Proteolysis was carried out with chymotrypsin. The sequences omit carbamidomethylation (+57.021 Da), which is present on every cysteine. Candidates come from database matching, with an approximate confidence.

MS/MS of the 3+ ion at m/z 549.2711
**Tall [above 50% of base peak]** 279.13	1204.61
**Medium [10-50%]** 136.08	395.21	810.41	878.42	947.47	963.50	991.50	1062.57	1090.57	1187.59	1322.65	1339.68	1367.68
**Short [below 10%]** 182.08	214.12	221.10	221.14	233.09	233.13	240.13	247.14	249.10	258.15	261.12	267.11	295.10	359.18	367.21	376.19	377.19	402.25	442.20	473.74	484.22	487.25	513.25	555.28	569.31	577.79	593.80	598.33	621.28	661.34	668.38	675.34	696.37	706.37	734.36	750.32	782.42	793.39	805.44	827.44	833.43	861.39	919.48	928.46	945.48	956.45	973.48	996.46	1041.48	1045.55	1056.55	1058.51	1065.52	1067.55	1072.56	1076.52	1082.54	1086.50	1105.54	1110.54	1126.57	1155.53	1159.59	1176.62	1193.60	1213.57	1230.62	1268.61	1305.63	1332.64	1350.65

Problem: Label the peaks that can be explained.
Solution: imm(Y) at 136.08 | y1 at 182.08 | internal-VN at 214.12 | b2-H2O at 240.13 | internal-EH-H2O at 249.10 | b2 at 258.15 | y2-H2O at 261.12 | internal-EH at 267.11 | y2 at 279.13 | a3 at 367.21 | b3-H2O at 377.19 | b3 at 395.21 | y3 at 442.20 | internal-PDRD at 484.22 | b8-H2O++ at 487.25 | y9++ at 577.79 | b10-H2O++ at 593.80 | b11-H2O++ at 675.34 | internal-PDRDLV at 696.37 | b7-NH3 at 861.39 | b7 at 878.42 | a8 at 963.50 | b8 at 991.50 | a9 at 1062.57 | b9-H2O at 1072.56 | b9 at 1090.57 | a10 at 1176.62 | b10-NH3 at 1187.59 | b10 at 1204.61 | a11 at 1339.68 | b11-NH3 at 1350.65 | b11 at 1367.68

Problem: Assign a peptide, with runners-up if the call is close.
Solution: KEHPDRDLVNYPY, very high, 99%

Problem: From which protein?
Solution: ATP synthase F(0) complex subunit B2, mitochondrial (asb-2, Q19126), residues 85 to 97.